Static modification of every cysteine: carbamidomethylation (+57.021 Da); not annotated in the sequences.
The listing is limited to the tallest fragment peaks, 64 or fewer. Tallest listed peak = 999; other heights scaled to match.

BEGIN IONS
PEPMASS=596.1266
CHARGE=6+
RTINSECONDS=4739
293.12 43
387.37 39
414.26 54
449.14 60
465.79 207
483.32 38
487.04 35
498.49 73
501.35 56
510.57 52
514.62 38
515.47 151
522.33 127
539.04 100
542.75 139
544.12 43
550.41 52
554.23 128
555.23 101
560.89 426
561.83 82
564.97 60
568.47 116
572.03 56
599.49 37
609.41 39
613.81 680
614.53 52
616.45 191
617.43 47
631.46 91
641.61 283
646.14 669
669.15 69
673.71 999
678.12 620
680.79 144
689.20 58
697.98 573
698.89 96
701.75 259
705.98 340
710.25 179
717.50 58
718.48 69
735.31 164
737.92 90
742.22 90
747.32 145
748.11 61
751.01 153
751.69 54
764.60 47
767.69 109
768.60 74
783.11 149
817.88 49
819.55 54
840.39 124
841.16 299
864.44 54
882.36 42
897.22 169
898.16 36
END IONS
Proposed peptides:
1. IGQDSAYEQEGKVQFVIDAVYAMGHALHAMHR: 99%
PTMs: none | Elemental formula: C157H239N45O47S2 | Calculated mass: 3570.7136 Da | Precursor error: +0.6 ppm | Explained intensity: 24% | Bond coverage: 11 of 31 | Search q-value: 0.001 | Residues whose order the peaks leave open: I1-D4, A6-Y7, Q9-Q14, I17-D18, A19-V20, A22-M23, G24-R32
Peak labels: y12++ at 697.98, b15++ at 841.16, y11++ at 616.45, y16++ at 897.22, b7+ at 735.31, y9++ at 515.47, y14++ at 783.11, y6-NH3+ or y13++ at 747.32, b6-H2O+ at 554.23, b14++ at 767.69, y17+++ at 631.46, b5+ at 501.35, b8+ at 864.44, b4+ at 414.26, b5-H2O+ at 483.32

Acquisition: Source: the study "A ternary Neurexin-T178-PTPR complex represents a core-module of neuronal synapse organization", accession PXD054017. The study's record names Mus musculus and Rattus norvegicus. Sample details: material: brain membrane fraction; treatment: affinity purification with anti-GRM4; method: Orbitrap Elite, CID top10. Protein cleavage by trypsin. Spectra were acquired by CID fragmentation. Fragment masses are of low resolution, good to about 0.5 m/z.